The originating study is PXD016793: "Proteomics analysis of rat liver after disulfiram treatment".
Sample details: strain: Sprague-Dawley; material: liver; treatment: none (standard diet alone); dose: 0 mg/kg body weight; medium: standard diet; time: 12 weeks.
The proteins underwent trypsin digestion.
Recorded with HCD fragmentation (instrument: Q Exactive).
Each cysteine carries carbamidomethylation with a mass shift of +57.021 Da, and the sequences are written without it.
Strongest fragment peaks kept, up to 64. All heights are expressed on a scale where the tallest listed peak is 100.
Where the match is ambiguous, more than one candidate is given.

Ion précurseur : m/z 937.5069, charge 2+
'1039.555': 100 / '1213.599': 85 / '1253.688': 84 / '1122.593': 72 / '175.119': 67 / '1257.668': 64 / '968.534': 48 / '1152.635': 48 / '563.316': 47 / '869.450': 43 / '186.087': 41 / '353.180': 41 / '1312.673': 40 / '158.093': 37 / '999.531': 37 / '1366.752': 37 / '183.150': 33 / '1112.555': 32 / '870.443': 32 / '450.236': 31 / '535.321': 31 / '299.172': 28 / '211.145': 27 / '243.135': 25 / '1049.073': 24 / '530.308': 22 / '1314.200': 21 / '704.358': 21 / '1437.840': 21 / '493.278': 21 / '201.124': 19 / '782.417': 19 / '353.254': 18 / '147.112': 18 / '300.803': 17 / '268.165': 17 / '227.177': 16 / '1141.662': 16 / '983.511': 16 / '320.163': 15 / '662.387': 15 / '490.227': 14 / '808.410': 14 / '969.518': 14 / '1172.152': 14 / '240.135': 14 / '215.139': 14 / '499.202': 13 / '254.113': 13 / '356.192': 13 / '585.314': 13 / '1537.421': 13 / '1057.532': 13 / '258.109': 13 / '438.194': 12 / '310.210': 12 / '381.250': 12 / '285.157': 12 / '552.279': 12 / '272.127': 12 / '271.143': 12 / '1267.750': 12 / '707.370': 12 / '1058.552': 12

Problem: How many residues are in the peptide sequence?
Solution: It contains 17 residues.

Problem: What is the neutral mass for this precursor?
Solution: 1872.999 Da, the result of (m/z minus 1.00728) times 2.

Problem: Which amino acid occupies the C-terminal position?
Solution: R, arginine.

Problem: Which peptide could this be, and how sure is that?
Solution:
1. TSTFALTIAVSALFFER - 0.99

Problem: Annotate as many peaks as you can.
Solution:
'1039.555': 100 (y9) / '1213.599': 85 (?) / '1253.688': 84 (y11) / '1122.593': 72 (?) / '175.119': 67 (y1) / '1257.668': 64 (?) / '968.534': 48 (y8) / '1152.635': 48 (y10) / '563.316': 47 (?) / '869.450': 43 (y7) / '186.087': 41 (?) / '353.180': 41 (?) / '1312.673': 40 (?) / '158.093': 37 (y1-17) / '999.531': 37 (?) / '1366.752': 37 (y12) / '183.150': 33 (?) / '1112.555': 32 (?) / '870.443': 32 (?) / '450.236': 31 (?) / '535.321': 31 (?) / '299.172': 28 (?) / '211.145': 27 (?) / '243.135': 25 (?) / '1049.073': 24 (?) / '530.308': 22 (?) / '1314.200': 21 (?) / '704.358': 21 (b7-18) / '1437.840': 21 (?) / '493.278': 21 (?) / '201.124': 19 (?) / '782.417': 19 (y6) / '353.254': 18 (?) / '147.112': 18 (?) / '300.803': 17 (?) / '268.165': 17 (?) / '227.177': 16 (?) / '1141.662': 16 (?) / '983.511': 16 (?) / '320.163': 15 (int. TFA) / '662.387': 15 (?) / '490.227': 14 (b5-18) / '808.410': 14 (?) / '969.518': 14 (?) / '1172.152': 14 (?) / '240.135': 14 (?) / '215.139': 14 (?) / '499.202': 13 (?) / '254.113': 13 (?) / '356.192': 13 (?) / '585.314': 13 (?) / '1537.421': 13 (?) / '1057.532': 13 (?) / '258.109': 13 (?) / '438.194': 12 (?) / '310.210': 12 (?) / '381.250': 12 (?) / '285.157': 12 (?) / '552.279': 12 (?) / '272.127': 12 (b3-18) / '271.143': 12 (?) / '1267.750': 12 (?) / '707.370': 12 (?) / '1058.552': 12 (?)

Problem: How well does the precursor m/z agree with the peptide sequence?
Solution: Calc. m/z 937.5066, error +0.4 ppm.

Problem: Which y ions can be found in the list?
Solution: y1, y6, y7, y8, y9, y10, y11 and y12.

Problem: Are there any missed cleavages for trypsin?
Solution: No site was missed.